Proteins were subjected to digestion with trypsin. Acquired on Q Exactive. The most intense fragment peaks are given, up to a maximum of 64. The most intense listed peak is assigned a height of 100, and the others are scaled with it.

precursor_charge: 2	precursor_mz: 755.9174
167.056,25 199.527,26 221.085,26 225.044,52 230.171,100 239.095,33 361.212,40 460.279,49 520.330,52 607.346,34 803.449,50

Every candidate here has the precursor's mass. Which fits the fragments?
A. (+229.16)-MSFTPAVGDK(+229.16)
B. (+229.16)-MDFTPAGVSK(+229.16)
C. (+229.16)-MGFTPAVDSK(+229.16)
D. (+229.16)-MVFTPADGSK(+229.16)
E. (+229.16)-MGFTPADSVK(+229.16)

D
Count of matched b and y ions: 1 for A, 1 for B, 1 for C, 5 for D and 1 for E.

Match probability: 99%
Interpreted peaks: 520.330 is y3; 803.449 is y6; 361.212 is b1; 460.279 is b2; 607.346 is b3; 230.171 is cleaved tag